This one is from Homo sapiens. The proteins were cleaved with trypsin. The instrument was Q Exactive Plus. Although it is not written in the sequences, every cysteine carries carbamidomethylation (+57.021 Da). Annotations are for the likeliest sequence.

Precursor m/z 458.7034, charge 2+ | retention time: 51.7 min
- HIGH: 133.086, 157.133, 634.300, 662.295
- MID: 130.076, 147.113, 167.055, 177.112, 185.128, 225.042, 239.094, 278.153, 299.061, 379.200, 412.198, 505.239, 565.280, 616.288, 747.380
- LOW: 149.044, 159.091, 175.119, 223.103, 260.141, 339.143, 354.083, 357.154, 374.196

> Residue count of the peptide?
Its length is 7 residues.

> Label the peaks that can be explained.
[(147.11, "y(1) +K"), (278.15, "y(2) +M"), (379.20, "y(3) +T"), (565.28, "y(4) +W"), (185.13, "b(2) +AI"), (260.14, "y(2)-H2O"), (634.30, "y(5)-H3PO4"), (747.38, "y(6)-H3PO4"), (374.20, "y(6)-H3PO4^2"), (157.13, "a(2)"), (354.08, "int(S(ph)W)"), (159.09, "imm W")]

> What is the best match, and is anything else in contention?
1. AIS(ph)WTMK (0.99)

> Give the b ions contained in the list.
b2.

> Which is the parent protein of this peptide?
SAM domain-containing protein SAMSN-1 (SAMSN1, Q9NSI8), residues 72 to 78.

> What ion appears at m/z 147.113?
The annotation at m/z 147.113 is y(1), which stands for the last residue (K), charge 1+.